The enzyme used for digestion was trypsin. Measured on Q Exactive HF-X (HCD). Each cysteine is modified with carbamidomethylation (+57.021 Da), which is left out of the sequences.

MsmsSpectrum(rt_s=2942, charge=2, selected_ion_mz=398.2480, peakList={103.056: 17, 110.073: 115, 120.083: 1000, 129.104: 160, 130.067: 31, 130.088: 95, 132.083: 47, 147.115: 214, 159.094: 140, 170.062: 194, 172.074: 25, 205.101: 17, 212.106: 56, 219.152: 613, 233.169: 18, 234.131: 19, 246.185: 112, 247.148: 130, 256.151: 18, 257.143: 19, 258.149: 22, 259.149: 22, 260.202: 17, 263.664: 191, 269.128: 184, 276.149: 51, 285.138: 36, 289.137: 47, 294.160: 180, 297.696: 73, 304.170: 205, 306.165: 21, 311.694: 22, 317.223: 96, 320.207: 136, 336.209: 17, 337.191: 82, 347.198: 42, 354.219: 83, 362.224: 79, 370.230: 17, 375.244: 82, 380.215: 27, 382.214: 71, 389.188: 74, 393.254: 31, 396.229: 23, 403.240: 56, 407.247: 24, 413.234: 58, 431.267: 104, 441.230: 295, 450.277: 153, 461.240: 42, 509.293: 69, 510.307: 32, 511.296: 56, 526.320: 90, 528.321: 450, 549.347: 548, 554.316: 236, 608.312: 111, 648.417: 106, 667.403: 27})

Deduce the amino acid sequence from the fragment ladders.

The neutral mass of the precursor (m/z 398.2480, 2+) is 794.481 Da.

y series, C-terminal residue first, counted from water plus a proton (19.018):
y1 147.115: +128.097 = K
y2 246.185: +99.070 = V
y3 393.254: +147.069 = F
y4 450.277: +57.023 = G
y5 549.347: +99.070 = V
y6 648.417: +99.070 = V
Step from the last y ion to MH+: 147.07 = F

b ladder (N-terminus first), start = proton (1.007):
b2 247.148: +246.141 = a gap that could be F + V
b? 403.240: +156.092 = a gap that could be R, or G + V
Taking water and the last b ion from MH+ leaves 374.24 = unidentified residues

matched_peptide = FVVGFVK; calculated_mass = 794.469 Da.

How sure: firm
Ions assigned: 120.083: F immonium; 129.104: y1-H2O; 130.088: y1-NH3; 147.115: y1; 205.101: internal GF; 219.152: a2; 246.185: y2; 247.148: b2; 304.170: internal VGF; 375.244: y3-H2O; 393.254: y3; 403.240: b4; 450.277: y4; 549.347: y5; 648.417: y6
Looks chimeric with: GVHFILPNGIK (3+, m/z 398.91): 260.202: y2; 294.160: b3; 317.223: y3; 431.267: y4; 441.230: b4; 528.321: y5; 554.316: b5; 667.403: b6